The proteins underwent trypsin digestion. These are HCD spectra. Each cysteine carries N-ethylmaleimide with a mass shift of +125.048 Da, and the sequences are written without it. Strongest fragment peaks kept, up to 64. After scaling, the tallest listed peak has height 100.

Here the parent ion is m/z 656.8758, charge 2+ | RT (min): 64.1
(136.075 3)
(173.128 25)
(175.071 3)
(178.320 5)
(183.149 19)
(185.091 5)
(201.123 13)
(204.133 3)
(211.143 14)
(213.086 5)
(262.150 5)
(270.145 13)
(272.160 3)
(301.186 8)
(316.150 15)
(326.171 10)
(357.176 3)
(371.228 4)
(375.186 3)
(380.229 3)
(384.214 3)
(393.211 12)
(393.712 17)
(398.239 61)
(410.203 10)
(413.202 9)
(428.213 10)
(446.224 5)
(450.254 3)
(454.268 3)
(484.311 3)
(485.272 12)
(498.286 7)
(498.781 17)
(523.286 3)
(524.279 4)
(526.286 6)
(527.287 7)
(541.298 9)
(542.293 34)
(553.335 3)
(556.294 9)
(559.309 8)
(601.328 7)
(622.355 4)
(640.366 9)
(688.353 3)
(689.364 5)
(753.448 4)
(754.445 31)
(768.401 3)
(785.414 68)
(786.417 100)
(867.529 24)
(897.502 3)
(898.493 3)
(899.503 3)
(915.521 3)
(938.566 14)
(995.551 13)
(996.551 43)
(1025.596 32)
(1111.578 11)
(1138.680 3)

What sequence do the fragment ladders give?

The neutral mass is 1311.737 Da for the 2+ precursor at m/z 656.8758.

y series read C-terminus first; origin at water plus a proton (19.018):
y2 204.133: +185.115 = a gap that fits G + K (order open)
y3 301.186: +97.053 = P
y4 398.239: +97.053 = P
y5 485.272: +87.033 = S
y6 542.293: +57.021 = G
y8 754.445: +212.152 = a gap that fits L/I + V (order open)
y9 867.529: +113.084 = L/I
y10 938.566: +71.037 = A
y11 1025.596: +87.030 = S
y12 1138.680: +113.084 = L/I
Delta mass, final y ion to intact peptide (MH+): 174.06 = maybe S + S

b ladder from the N-terminus, baseline proton = 1.007:
b2 175.071: +174.064 = maybe S + S
b4 375.186: +200.115 = a gap that fits L/I + S, or T + V (order open)
b5 446.224: +71.038 = A
b6 559.309: +113.085 = L/I
b(n) 915.521: +356.212 = an unread stretch

Putting the steps together: <174.064>LSAL<212.152>GSPP<185.115>. This is not a full sequence. Read L as L or I.

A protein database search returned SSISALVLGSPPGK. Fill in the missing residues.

174.064 Da is SS, whose residues add up to 174.064.
212.152 Da is VL, whose residues add up to 212.152.
185.115 Da is GK, whose residues add up to 185.116.
Peptide mass: 1311.740 Da (calculated).

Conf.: almost certain
Interpreted peaks: 175.07 (b2), 204.13 (y2), 270.15 (b3-H2O), 272.16 (internal-ISA), 301.19 (y3), 357.18 (b4-H2O), 371.23 (internal-SALV), 375.19 (b4), 380.23 (y4-H2O), 398.24 (y4), 428.21 (b5-H2O), 446.22 (b5), 485.27 (y5), 524.28 (y6-H2O), 541.30 (b6-H2O), 542.29 (y6), 559.31 (b6), 640.37 (b7-H2O), 753.45 (b8-H2O), 754.45 (y8), 867.53 (y9), 897.50 (b10-H2O), 915.52 (b10), 938.57 (y10), 1025.60 (y11), 1138.68 (y12)
Likely also present: SLDPLPSPLESR, 2+, precursor 655.85. Ions: 201.12 (b2), 262.15 (y2), 316.15 (b3), 413.20 (b4), 526.29 (b5), 601.33 (y5), 785.41 (y7), 898.49 (y8), 995.55 (y9)